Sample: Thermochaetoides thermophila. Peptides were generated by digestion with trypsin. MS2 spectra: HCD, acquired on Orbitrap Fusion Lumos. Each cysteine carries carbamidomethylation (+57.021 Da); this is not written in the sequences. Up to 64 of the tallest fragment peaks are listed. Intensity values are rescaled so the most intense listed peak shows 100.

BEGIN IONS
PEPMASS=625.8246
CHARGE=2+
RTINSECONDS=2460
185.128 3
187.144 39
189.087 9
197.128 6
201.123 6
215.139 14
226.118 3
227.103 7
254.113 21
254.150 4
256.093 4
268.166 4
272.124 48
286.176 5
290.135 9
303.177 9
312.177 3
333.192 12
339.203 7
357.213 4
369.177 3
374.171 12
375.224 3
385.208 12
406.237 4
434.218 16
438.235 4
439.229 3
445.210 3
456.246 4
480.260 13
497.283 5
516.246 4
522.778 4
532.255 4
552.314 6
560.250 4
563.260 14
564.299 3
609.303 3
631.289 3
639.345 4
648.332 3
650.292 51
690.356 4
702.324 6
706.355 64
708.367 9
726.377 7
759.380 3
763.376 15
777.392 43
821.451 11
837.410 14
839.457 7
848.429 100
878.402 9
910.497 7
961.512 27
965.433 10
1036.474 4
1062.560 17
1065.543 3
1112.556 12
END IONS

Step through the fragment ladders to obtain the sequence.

With a charge of 2+, the precursor at m/z 625.8246 amounts to 1249.635 Da as a neutral molecule.

From the C-terminus, the y series, with water plus one proton (19.018) as its origin:
y2 333.192: +314.174 = possibly K + W (order not shown)
y3 480.260: +147.068 = F
y4 609.303: +129.043 = E
y5 706.355: +97.052 = P
y6 777.392: +71.037 = A
y7 848.429: +71.037 = A
y8 961.512: +113.083 = L/I
y9 1062.560: +101.048 = T
Last y -> MH+ (whole peptide): 188.08 = possibly G + M, or S + T (order not shown)

b ions in order from the N-terminus, measured from a proton (1.007):
b2 189.087: +188.080 = possibly G + M, or S + T (order not shown)
b3 290.135: +101.048 = T

So far the sequence reads [188.080 Da]TLAAPEF[314.174 Da], with masses in place of the unread parts. I and L are not distinguished.

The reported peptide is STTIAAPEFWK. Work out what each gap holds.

188.080: ST, 188.080 by calculation
314.174: WK, 314.174 by calculation
Whole peptide: calculated 1249.634 Da, measured 1249.635.

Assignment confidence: 99%
Labelled peaks: 333.19 = y2 | 480.26 = y3 | 609.30 = y4 | 706.36 = y5 | 777.39 = y6 | 848.43 = y7 | 961.51 = y8 | 1062.56 = y9 | 189.09 = b2 | 290.14 = b3 | 759.38 = y6-H2O | 522.78 = y9-H2O++ | 272.12 = b3-H2O | 385.21 = b4-H2O | 456.25 = b5-H2O | 185.13 = internal-IA | 187.14 = internal-TI-CO | 197.13 = internal-TI-H2O | 215.14 = internal-TI | 227.10 = internal-PE | 268.17 = internal-TIA-H2O | 286.18 = internal-TIA | 357.21 = internal-TIAA | 369.18 = internal-AAPE | 374.17 = internal-PEF | 445.21 = internal-APEF | 560.25 = internal-PEFW